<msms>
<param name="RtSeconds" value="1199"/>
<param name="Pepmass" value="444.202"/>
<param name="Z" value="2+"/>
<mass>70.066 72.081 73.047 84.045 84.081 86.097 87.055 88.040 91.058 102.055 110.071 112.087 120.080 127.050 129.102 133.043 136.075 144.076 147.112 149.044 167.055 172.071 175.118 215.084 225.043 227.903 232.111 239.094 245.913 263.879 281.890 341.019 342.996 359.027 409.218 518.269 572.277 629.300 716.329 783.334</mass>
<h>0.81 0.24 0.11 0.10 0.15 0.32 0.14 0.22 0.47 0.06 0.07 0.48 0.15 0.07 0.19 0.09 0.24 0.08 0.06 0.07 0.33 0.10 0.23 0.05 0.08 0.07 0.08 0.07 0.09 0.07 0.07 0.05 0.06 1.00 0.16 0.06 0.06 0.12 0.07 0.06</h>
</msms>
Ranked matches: {"NGSGYSFR": 0.99}
Modifications: none
Monoisotopic mass: 886.3933 Da
Intensity explained: 26%
Bonds covered: 5 of 7
Protein match: Uncharacterized protein (NITMOv2_4046, A0A0K2GHK7)
Measured neutral mass: 886.389 Da
Residues the ladder does not order: N1-G2, S6-F7
Interpreted peaks: 87.055 -> a1+, 112.087 -> imm R-NH3, 120.080 -> imm F, 136.075 -> imm Y, 144.076 -> a2+, 172.071 -> b2+, 175.118 -> y1+, 409.218 -> y3+, 572.277 -> y4+, 629.300 -> y5+, 716.329 -> y6+

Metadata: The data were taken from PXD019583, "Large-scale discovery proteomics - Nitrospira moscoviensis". Sample organism: Nitrospira moscoviensis. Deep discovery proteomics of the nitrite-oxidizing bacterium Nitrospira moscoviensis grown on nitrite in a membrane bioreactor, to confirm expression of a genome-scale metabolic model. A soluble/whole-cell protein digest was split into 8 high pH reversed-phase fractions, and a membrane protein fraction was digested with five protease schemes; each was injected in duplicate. Sample details: run type: fraction series; strain: M-1; genome: NZ_CP011801.1; material: cells; medium: NOB mineral salts medium with nitrite; setting: membrane bioreactor, steady state; extract: soluble protein fraction, high pH reversed-phase fractionated; fraction: high pH fraction 3. The protease used was trypsin. The mass spectrometer used for acquisition was Q Exactive.